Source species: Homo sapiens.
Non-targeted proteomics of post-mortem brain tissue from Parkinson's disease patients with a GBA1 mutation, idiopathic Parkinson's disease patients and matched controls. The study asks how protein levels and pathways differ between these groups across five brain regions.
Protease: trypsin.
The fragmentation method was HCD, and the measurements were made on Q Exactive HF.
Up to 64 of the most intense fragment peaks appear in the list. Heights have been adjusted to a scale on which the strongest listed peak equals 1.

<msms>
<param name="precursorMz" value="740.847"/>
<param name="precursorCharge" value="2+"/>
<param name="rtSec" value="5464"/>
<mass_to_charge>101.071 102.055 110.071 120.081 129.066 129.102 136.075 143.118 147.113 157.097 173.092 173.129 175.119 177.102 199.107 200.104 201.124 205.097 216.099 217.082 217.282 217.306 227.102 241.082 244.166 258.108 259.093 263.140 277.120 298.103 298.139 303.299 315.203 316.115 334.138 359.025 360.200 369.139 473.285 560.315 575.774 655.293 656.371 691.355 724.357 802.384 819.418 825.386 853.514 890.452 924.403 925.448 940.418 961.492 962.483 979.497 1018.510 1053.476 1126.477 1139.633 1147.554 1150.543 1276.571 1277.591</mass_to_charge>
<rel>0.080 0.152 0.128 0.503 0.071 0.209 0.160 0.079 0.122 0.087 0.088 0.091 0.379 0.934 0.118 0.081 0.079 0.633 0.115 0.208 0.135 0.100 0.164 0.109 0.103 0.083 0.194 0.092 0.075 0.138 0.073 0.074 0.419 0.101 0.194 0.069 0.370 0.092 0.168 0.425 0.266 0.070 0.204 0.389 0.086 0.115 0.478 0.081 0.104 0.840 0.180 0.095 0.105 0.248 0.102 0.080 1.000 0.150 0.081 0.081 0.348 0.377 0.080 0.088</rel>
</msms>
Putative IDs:
  GFEEGAAQMSLGQR (secure)
Elemental formula: C61H97N19O22S | Monoisotopic mass: 1479.6776 Da | Matched intensity: 63% | Source protein: Peptidyl-prolyl cis-trans isomerase FKBP1B (FKBP1B, P68106) | Organism: Homo sapiens | Neutral mass: 1479.679 Da | Order not fixed by the main ion series: G1-F2, G12-Q13
Interpreted peaks: 175.119 y1, 360.200 y3, 473.285 y4, 560.315 y5, 691.355 y6, 819.418 y7, 890.452 y8, 961.492 y9, 1018.510 y10, 1147.554 y11, 205.097 b2, 334.138 b3, 802.384 y7-NH3, 177.102 a2, 129.066 int(GA), 173.129 int(SL-CO), 200.104 int(AQ), 201.124 int(SL), 241.082 int(EE-H2O), 258.108 int(EGA), 259.093 int(EE), 277.120 int(FE), 298.103 int(EEG-H2O), 316.115 int(EEG), 101.071 immonium Q, 102.055 immonium E, 120.081 immonium F